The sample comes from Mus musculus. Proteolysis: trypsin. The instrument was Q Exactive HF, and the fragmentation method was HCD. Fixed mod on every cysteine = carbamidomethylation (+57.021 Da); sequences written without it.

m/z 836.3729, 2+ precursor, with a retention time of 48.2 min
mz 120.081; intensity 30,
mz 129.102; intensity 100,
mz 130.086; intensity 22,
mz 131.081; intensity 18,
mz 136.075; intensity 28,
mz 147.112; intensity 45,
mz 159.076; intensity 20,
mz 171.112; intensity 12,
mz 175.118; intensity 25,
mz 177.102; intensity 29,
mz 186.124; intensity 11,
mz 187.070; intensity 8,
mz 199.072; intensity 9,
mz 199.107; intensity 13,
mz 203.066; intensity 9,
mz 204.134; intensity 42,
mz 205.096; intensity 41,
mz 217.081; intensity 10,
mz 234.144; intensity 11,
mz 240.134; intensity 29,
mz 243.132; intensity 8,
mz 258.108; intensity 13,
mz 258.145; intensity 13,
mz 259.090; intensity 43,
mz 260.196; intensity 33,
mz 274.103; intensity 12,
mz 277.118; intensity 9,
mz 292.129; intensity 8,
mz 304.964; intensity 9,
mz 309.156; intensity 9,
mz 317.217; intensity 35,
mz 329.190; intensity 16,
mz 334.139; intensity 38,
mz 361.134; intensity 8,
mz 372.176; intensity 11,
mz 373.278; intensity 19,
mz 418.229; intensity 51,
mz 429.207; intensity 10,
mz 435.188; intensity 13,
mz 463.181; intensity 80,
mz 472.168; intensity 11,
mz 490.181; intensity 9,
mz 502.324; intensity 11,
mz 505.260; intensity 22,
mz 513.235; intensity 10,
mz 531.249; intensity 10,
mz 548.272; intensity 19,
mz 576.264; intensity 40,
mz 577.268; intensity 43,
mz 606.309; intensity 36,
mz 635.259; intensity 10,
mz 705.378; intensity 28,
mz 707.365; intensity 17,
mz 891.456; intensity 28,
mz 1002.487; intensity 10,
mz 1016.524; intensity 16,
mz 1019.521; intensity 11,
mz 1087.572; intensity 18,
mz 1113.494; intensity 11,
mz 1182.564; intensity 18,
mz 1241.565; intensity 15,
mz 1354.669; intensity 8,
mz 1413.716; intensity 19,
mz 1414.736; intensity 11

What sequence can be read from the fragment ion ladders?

The precursor has m/z 836.3729 and charge 2+, which gives a neutral mass of 1670.731 Da.

y ions: C-terminus first, starting mass water plus a proton (19.018):
y1 147.112: +128.094 = K
y2 234.144: +87.032 = S
y4 418.229: +184.085 = possibly P + S
y5 505.260: +87.031 = S
y6 606.309: +101.049 = T
y7 705.378: +99.069 = V
y8 891.456: +186.078 = W
y9 1019.521: +128.065 = Q
Delta (MH+ - last y): 652.22 = residues not identified by this step

b ladder (N-terminus first), start = proton (1.007):
b2 159.076: +158.069 = possibly A + S, or G + T
b3 274.103: +115.027 = D
b4 361.134: +87.031 = S
b5 490.181: +129.047 = E

Across the two ladders, b 490.181 to the complement of y 1019.521: 163.04 = Y

Combined: <gap 158.069>DSEYQWVTS<gap 184.085>SK. These steps give only the mass of each gap.

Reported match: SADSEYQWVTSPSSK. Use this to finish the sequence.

Gap 158.069 -> SA (158.069)
Gap 184.085 -> PS (184.085)
Whole peptide: calculated 1670.742 Da, measured 1670.731.

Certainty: confident, 99%
Peak labels: {"147.11": "y1", "234.14": "y2", "418.23": "y4", "505.26": "y5", "606.31": "y6", "705.38": "y7", "891.46": "y8", "1019.52": "y9", "159.08": "b2", "274.10": "b3", "361.13": "b4", "490.18": "b5", "129.10": "y1-H2O", "130.09": "y1-NH3", "1002.49": "y9-NH3", "472.17": "b5-H2O", "131.08": "a2", "136.08": "imm Y"}